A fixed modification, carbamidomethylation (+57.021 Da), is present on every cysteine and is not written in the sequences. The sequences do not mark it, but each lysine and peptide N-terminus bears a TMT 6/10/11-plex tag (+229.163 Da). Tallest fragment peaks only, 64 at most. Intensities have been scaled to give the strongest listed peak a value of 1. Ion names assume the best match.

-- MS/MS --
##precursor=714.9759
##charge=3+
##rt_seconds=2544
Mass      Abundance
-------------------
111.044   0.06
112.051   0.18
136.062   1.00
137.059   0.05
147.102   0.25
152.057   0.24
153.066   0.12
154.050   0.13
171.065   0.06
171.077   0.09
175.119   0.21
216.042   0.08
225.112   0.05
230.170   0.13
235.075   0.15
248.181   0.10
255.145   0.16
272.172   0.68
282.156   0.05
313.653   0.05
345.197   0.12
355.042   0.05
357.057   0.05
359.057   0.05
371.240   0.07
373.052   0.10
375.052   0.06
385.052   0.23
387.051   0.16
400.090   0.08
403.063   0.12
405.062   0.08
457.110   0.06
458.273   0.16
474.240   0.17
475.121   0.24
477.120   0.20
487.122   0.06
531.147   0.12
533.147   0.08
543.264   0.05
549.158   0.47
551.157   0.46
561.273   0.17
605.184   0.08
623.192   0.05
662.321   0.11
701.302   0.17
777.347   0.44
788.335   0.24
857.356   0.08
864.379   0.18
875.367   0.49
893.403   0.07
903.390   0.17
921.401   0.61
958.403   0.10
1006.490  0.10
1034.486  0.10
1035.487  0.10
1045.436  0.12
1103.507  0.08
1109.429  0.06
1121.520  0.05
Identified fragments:
175.119 → y1
272.172 → y2
371.240 → y3
458.273 → y4
701.302 → y5
788.335 → y6
875.367 → y7
1109.429 → y9
345.197 → b1
474.240 → b2
561.273 → b3
662.321 → b4
777.347 → b5
864.379 → b6
921.401 → b7
1034.486 → b8
1121.520 → b9
255.145 → y2-NH3
857.356 → y7-H2O
958.403 → y8-CH4SO
1045.436 → y9-CH4SO
543.264 → b3-H2O
903.390 → b7-H2O
1103.507 → b9-H2O
893.403 → a7
1006.490 → a8
235.075 → int SM(+15.99)
216.042 → Y(ph) immonium
230.170 → whole tag
1035.487 → b8 iso1
Assignment: DESTDSGLSM(+15.99)SSY(+79.97)SVPR (99%)
Calculated mass: 2141.9027 Da; Share of listed intensity explained: 51%; Bonds covered: 16 of 16; From protein: Transcriptional coactivator YAP1 (YAP1, P46937); Organism: Homo sapiens; Measured neutral mass: 2141.906 Da

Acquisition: Sample origin: Homo sapiens. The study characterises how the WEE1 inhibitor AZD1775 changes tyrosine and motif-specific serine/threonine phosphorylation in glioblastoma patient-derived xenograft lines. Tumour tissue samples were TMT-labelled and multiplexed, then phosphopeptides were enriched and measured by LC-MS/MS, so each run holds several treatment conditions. The sample: strain: patient-derived xenograft line GBM22; material: glioblastoma xenograft tumour tissue; health: glioblastoma; method: TMT6plex labelling. Proteolysis was carried out with trypsin. The fragmentation method was HCD.